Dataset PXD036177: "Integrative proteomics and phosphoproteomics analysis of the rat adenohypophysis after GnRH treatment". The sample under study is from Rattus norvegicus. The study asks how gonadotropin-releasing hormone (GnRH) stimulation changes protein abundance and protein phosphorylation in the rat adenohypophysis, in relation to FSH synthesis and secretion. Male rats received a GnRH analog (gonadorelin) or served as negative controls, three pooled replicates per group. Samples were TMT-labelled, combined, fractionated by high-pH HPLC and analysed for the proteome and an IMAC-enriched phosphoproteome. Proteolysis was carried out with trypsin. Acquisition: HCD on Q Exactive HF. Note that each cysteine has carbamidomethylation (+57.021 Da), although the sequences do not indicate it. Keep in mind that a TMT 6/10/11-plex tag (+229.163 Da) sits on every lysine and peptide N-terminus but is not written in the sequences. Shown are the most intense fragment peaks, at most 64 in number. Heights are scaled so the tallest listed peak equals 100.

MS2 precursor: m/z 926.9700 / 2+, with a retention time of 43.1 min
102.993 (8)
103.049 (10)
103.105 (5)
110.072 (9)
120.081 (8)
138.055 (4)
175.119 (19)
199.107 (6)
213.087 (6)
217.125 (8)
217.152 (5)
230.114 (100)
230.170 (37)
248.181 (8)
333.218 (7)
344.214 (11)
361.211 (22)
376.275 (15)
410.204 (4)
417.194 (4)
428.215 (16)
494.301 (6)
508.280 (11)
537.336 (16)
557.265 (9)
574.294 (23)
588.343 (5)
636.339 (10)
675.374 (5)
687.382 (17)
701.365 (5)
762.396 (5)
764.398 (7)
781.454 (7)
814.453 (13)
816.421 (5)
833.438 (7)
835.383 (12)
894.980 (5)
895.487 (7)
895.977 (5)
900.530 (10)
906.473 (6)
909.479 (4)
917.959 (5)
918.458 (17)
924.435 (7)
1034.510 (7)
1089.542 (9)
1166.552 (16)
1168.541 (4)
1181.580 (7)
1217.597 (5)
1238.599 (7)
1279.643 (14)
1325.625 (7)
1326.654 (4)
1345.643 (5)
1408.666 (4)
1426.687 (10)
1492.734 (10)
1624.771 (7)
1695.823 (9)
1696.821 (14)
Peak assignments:
175.12  y1
574.29  y5
687.38  y6
816.42  y7
1089.54  y9
1217.60  y10
1345.64  y11
1492.73  y12
361.21  b1
508.28  b2
636.34  b3
764.40  b4
924.44  b5
1166.55  b7
1279.64  b8
557.27  y5-NH3
333.22  a1
917.96  parent-H2O^2
918.46  parent-NH3^2
120.08  Imm-F
230.17  tag ion
Candidate sequences: {"MFQQCLELPSQSR": 0.99}
Formula: C76[13C]4H130N21[15N]O24S2
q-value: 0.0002
Protein: Nck-associated protein 1 (Nckap1, P55161)
Protein positions: 552-564
Protein's organism: Rattus norvegicus
Residues the ladder does not order: P9-S12